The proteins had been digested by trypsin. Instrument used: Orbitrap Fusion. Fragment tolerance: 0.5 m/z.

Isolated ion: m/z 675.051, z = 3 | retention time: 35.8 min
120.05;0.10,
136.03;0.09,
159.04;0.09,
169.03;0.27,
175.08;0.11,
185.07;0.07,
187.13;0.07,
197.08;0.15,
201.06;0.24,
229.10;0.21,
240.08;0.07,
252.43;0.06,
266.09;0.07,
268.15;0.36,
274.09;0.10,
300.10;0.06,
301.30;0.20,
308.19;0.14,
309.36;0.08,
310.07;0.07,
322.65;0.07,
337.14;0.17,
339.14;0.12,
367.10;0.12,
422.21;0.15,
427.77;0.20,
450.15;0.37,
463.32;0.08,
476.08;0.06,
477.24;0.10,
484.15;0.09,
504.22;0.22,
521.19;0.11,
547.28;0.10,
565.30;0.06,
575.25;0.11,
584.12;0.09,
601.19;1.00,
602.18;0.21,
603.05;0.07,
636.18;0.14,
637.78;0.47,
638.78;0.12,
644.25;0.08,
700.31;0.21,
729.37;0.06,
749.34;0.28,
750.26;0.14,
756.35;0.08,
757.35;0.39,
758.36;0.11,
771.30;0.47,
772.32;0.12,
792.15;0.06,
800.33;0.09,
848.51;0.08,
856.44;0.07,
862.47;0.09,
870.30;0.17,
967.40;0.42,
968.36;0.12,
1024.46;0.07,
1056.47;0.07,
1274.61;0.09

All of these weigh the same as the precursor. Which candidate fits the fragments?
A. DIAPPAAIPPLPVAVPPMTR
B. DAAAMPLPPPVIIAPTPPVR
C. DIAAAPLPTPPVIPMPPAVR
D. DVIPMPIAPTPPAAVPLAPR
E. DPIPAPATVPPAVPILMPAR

The answer is A. The matched b and y ions number 19 for A, 3 for B, 8 for C, 4 for D and 6 for E.

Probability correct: 99%
Assignments:
- 601.19: y5
- 771.30: y7
- 637.78: y12^2
- 967.40: y9
- 749.34: b8
- 201.06: a2
- 504.22: y4
- 229.10: b2
- 602.18: y5 13C
- 700.31: y6
- 301.30: y5^2
- 870.30: y8
- 636.18: b7
- 750.26: b8 13C
- 772.32: y7 13C
- 968.36: y9 13C
- 175.08: y1
- 484.15: y9^2
- 1274.61: y12
- 862.47: y17^2
- 584.12: y5-17
- 463.32: b10-18^2
- 756.35: y15-18^2
- 1056.47: b11
- 565.30: b6
- 300.10: b3
- 252.43: y4^2
- 476.08: b5-18